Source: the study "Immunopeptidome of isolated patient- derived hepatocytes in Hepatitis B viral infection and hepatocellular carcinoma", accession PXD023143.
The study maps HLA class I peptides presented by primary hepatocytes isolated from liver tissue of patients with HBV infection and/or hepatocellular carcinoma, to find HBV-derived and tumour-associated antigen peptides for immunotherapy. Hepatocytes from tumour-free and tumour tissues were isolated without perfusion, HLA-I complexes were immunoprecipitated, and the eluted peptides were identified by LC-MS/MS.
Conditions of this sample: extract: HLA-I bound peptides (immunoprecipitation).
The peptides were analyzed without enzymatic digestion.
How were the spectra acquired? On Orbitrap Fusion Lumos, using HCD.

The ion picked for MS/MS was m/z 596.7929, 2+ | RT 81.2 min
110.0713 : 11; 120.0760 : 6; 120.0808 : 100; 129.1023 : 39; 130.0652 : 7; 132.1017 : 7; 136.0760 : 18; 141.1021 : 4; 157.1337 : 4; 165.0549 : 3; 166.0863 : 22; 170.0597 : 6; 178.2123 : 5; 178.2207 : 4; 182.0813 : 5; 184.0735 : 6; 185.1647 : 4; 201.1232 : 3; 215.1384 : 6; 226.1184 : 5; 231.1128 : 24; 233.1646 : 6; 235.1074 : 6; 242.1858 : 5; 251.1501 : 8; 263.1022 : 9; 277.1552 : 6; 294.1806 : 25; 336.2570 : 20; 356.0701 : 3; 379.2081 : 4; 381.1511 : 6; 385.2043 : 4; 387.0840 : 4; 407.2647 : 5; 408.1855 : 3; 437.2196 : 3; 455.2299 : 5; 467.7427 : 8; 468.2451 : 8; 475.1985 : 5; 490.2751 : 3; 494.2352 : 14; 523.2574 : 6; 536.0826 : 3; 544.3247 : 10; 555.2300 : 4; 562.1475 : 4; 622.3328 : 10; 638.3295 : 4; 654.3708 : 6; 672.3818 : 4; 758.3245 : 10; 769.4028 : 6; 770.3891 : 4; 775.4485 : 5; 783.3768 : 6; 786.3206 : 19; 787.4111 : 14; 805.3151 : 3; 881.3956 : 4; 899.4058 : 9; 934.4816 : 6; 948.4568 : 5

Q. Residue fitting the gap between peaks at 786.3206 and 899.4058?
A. Observed 113.0852, residue mass 113.0841, matched to leucine or isoleucine (L/I).

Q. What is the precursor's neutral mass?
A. It is 1191.571 Da, since (m/z − 1.00728) × 2 gives that value.

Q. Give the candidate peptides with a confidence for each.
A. (pyro)-QFFDQHLKF
Match confidence: confident

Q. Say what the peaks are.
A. 166.0863: y1; 294.1806: y2; 407.2647: y3; 544.3247: y4; 672.3818: y5; 787.4111: y6; 934.4816: y7; 467.7427: y7 2+; 786.3206: b6; 899.4058: b7; 277.1552: y2-NH3; 769.4028: y6-H2O; 770.3891: y6-NH3; 385.2043: y6-H2O 2+; 881.3956: b7-H2O; 231.1128: a2; 758.3245: a6; 235.1074: int FD-CO; 242.1858: int LK; 251.1501: int HL; 263.1022: int FD; 379.2081: int QHL; 381.1511: int DQH; 494.2352: int DQHL; 110.0713: H immonium; 120.0808: F immonium; 468.2451: y7 2+ M+1

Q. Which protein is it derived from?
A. Alpha-1,3-mannosyl-glycoprotein 2-beta-N-acetylglucosaminyltransferase (MGAT1, P26572), residues 323 to 331.

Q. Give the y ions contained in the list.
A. y1, y2, y3, y4, y5, y6 and y7.

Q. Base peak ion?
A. Peak at m/z 120.0808, assigned F immonium: the immonium ion of phenylalanine.